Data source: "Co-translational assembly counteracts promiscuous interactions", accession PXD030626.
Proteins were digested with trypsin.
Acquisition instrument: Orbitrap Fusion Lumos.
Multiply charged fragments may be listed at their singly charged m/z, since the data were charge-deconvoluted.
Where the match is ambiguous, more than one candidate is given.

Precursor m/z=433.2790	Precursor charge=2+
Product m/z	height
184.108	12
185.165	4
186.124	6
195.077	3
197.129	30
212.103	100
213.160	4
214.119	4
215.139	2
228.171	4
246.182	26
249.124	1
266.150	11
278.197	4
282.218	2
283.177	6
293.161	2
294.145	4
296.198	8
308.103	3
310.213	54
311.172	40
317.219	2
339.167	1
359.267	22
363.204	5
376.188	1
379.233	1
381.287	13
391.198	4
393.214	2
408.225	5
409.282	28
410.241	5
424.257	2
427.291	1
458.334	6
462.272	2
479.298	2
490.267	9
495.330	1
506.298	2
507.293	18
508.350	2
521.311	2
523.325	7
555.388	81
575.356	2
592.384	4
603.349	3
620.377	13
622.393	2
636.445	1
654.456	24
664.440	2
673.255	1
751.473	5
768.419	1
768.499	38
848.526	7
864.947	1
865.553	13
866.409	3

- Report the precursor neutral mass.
  In daltons, 864.543, from (m/z − 1.00728) × 2.

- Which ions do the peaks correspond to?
  y2 +VK at 246.18, y3 +I at 359.27, y4 +V at 458.33, y5 +P at 555.39, y5++ at 278.20, y6 +V at 654.46, y7 +N at 768.50, b2 +PN at 212.10, b3 +V at 311.17, b4 +P at 408.23, b5 +V at 507.29, b6 +I at 620.38, y2-H2O at 228.17, y7-NH3 at 751.47, b2-NH3 at 195.08, b3-H2O at 293.16, b3-NH3 at 294.15, b4-NH3 at 391.20, b5-NH3 at 490.27, b6-NH3 at 603.35, a2 at 184.11, a3 at 283.18, a5 at 479.30, a6 at 592.38, prec at 865.55, internal VI-CO at 185.17, internal NV-CO at 186.12, internal VP at 197.13, internal VI at 213.16, internal NV at 214.12, internal VPV at 296.20, internal PVI at 310.21, internal VPVI at 409.28, internal NVPV at 410.24

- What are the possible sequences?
  - PNVPVIVK (99%)

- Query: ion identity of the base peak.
  m/z 212.103 represents b2, namely the first 2 residues (PN), charge 1+.

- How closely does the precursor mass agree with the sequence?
  The deviation from the calculated m/z of 433.2789 is +0.2 ppm.

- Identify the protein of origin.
  Large ribosomal subunit protein uL15 (RPL28, P02406), residues 119 to 126.